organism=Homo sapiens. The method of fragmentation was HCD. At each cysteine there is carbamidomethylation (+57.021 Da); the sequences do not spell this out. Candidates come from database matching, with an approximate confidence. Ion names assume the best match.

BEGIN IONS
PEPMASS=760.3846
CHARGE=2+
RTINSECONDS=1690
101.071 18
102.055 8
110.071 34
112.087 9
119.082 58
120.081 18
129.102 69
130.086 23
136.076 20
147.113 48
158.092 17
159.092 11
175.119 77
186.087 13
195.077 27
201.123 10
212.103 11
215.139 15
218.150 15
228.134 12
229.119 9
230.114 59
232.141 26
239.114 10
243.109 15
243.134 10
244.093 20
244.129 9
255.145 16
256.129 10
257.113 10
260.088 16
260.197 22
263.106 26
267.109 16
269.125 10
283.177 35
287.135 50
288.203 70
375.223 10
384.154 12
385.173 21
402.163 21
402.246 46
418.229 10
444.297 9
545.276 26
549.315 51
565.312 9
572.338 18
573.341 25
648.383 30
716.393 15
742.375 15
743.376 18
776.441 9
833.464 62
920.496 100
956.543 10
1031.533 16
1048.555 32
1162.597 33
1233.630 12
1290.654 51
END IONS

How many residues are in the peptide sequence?
Length: 15 residues.

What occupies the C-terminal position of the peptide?
R = arginine.

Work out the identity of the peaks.
920.496 (y9), 175.119 (y1), 833.464 (y8), 230.114 (b2), 1290.654 (y13), 549.315 (y5), 287.135 (b3), 402.246 (y4), 1162.597 (y11), 1048.555 (y10), 648.383 (y6), 232.141 (y2), 120.081 (Imm-F), 101.071 (Imm-Q), 158.092 (y1-NH3), 1031.533 (y10-NH3), 243.109 (int NQ), 186.087 (int QG), 1233.630 (y12), 228.134 (int QV), 212.103 (b2-H2O), 269.125 (b3-H2O), 112.087 (Imm-R-NH3), 776.441 (y7)

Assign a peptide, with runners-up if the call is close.
TQGANQSGQVFGLGR - 99%

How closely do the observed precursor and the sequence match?
The error is +0.5 ppm relative to the theoretical m/z of 760.3842.

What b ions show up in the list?
b2 and b3.